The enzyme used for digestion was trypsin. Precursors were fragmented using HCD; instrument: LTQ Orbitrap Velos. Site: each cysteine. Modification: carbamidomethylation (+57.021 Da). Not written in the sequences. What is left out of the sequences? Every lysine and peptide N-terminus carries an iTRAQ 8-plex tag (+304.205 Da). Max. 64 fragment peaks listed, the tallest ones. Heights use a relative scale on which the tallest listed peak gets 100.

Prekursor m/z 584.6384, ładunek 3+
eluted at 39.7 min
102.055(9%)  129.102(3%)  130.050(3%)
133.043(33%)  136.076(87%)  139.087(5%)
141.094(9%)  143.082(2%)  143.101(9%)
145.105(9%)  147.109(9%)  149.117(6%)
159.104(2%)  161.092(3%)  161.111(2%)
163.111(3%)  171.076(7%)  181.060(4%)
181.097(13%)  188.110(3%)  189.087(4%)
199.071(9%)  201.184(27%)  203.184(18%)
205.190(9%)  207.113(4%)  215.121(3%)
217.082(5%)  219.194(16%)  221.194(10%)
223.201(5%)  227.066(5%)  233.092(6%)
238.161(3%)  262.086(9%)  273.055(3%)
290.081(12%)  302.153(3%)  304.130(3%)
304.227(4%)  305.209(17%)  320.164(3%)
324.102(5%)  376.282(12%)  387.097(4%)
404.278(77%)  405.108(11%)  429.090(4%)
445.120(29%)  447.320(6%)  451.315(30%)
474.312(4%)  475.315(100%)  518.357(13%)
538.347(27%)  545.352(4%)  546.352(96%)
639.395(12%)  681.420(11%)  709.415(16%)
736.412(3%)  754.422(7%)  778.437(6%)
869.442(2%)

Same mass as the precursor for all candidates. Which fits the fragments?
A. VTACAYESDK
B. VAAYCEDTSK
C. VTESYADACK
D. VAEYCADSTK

B fits best.

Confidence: 99%
Annotated peaks: 102.055 (imm E); 133.043 (imm C(cam)); 136.076 (imm Y); 143.082 (int. AA); 161.092 (int. TS-CO); 171.076 (int. TS-H2O); 189.087 (int. TS); 199.071 (int. DT-H2O); 217.082 (int. DT); 262.086 (int. CE-CO); 290.081 (int. CE); 305.209 (tag ion); 324.102 (int. YC); 376.282 (a1+); 387.097 (int. CED-H2O); 404.278 (b1+); 405.108 (int. CED); 447.320 (a2+); 451.315 (y1+); 475.315 (b2+); 518.357 (a3+); 538.347 (y2+); 546.352 (b3+); 639.395 (y3+); 681.420 (a4+); 709.415 (b4+); 736.412 (y4-H2O+); 754.422 (y4+); 869.442 (b5+)